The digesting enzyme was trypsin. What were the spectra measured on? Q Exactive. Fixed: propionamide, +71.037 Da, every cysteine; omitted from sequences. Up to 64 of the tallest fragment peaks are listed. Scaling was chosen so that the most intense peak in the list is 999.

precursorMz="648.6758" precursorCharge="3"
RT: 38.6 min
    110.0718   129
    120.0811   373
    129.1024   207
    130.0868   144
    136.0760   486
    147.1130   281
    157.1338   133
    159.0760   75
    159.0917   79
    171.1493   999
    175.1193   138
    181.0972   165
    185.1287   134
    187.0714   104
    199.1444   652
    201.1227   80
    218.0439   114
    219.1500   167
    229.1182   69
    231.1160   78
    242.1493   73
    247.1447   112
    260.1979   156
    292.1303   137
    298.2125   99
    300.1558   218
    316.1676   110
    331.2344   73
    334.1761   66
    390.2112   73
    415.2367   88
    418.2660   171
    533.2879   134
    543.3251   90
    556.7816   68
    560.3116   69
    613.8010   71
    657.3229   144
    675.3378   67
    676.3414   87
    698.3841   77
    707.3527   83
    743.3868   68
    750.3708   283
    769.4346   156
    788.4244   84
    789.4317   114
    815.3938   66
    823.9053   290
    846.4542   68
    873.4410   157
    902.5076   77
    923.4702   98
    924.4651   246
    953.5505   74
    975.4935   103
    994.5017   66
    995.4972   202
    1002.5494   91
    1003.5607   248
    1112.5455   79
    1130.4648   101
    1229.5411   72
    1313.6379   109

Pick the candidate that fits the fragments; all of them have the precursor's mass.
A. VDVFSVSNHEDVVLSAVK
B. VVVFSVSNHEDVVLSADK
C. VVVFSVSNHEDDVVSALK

C; VVVFSVSNHEDDVVSALK. The number of matched b and y ions is 2 for A, 14 for B and 16 for C.

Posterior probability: 0.99
Assignments: 147.1130 y1+, 260.1979 y2+, 331.2344 y3+, 418.2660 y4+, 846.4542 y8+, 975.4935 y9+, 1112.5455 y10+, 556.7816 y10++, 613.8010 y11++, 1313.6379 y12+, 657.3229 y12++, 750.3708 y14++, 823.9053 y15++, 873.4410 y16++, 199.1444 b2+, 298.2125 b3+, 129.1024 y1-H2O+, 130.0868 y1-NH3+, 201.1227 y4-NH3++, 815.3938 y15-NH3++, 171.1493 a2+, 157.1338 internal AL-CO, 159.0760 internal SA, 185.1287 internal AL, 219.1500 internal VF-CO, 247.1447 internal VF, 316.1676 internal VFS-H2O, 334.1761 internal VFS, 110.0718 immonium H, 120.0811 immonium F